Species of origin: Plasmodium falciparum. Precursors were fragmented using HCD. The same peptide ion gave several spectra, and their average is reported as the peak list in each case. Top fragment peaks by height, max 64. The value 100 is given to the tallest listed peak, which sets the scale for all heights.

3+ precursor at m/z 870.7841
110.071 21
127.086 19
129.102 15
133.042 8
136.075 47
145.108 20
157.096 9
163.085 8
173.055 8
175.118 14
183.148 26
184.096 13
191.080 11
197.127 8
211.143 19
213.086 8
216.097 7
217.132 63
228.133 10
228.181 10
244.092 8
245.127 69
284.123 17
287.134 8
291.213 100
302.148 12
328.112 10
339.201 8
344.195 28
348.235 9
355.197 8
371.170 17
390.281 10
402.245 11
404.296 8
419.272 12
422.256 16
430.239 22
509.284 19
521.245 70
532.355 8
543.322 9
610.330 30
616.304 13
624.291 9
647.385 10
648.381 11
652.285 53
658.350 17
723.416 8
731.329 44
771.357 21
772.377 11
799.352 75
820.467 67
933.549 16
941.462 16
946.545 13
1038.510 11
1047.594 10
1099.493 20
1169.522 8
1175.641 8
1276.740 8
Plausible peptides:
  [iTRAQ4plex]-FNDMFPFGSFPFVLPLTSMK[iTRAQ4plex], firm, 99%
Mods: an iTRAQ 4-plex tag on the N-terminus and an iTRAQ 4-plex tag on K20
Chemical formula: C121[13C]6H184N24[15N]2O29S2
Monoisotopic mass: 2609.3306 Da
Intensity explained: 43%
Cleavages seen: 11 of 19
Order not fixed by the main ion series: F1-D3, P6-F10, P11-V13
Peak identities: 145.108 (whole tag), 291.213 (y1), 302.148 (int(PFG)), 344.195 (int(PFV)), 422.256 (y2), 509.284 (y3), 521.245 (b3), 610.330 (y4), 624.291 (a4), 652.285 (b4), 723.416 (y5), 771.357 (a5), 799.352 (b5), 820.467 (y6), 933.549 (y7), 1169.522 (b9-H2O), 1276.740 (y10)